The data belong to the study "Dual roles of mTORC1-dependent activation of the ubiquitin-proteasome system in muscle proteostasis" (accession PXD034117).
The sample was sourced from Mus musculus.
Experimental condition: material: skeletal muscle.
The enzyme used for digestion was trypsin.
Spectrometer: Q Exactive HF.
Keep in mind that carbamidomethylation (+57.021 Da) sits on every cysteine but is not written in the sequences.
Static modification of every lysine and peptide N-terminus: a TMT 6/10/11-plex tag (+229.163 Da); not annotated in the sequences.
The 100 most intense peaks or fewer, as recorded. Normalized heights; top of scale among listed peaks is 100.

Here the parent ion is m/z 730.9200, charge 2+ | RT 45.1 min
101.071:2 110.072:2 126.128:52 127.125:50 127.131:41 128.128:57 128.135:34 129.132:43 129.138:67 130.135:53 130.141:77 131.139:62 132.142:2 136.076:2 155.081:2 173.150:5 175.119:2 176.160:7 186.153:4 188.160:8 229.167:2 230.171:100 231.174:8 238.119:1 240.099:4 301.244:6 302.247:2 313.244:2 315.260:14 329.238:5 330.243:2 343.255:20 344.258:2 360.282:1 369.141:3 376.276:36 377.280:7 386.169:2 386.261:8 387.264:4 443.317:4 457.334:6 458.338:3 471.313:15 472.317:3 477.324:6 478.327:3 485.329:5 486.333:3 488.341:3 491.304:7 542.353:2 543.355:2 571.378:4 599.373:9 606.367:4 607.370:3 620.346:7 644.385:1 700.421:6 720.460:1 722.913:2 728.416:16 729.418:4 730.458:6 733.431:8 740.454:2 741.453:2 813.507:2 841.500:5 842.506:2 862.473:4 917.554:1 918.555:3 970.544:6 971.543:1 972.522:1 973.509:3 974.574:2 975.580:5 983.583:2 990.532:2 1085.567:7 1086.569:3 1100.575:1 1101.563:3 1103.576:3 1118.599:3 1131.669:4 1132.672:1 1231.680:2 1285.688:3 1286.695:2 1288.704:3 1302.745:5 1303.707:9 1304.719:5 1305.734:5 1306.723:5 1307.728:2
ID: LQQELEDK
Confidence: fairly high, 90%
Elemental formula: C58[13C]8H111N13[15N]2O21; Mass error: -2.3 ppm; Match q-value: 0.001; Source protein: Unconventional myosin-XVIIIa (Myo18a, Q9JMH9); Protein positions: 1385-1392; Organism: Mus musculus; Order not fixed by the main ion series: none
Ions assigned: 230.171 whole tag; 130.141 tag reporter; 129.138 tag reporter; 131.139 tag reporter; 128.128 tag reporter; 130.135 tag reporter; 126.128 tag reporter; 127.125 tag reporter; 129.132 tag reporter; 127.131 tag reporter; 376.276 y1; 128.135 tag reporter; 343.255 b1; 728.416 b4; 471.313 b2; 315.260 a1; 599.373 b3; 231.174 whole tag M+1; 733.431 y4; 491.304 y2; 620.346 y3; 1085.567 b7; 377.280 y1 M+1; 700.421 a4; 970.544 b6; 841.500 b5; 729.418 b4 M+1; 571.378 a3; 862.473 y5; 443.317 a2; 1101.563 y7-NH3; 1086.569 b7 M+1; 1118.599 y7; 973.509 y6-NH3; 472.317 b2 M+1; 101.071 immonium Q; 813.507 a5; 990.532 y6; 132.142 tag reporter M+1; 344.258 b1 M+1; 386.169 int QQE; 842.506 b5 M+1; 1100.575 y7-H2O; 971.543 b6 M+1; 972.522 y6-H2O
Looks chimeric with: VGVGPTIETK/2 at m/z 729.95, with 386.261 b2; 477.324 y2; 485.329 b3; 542.353 b4; 606.367 y3; 740.454 b6; 917.554 y6; 974.574 y7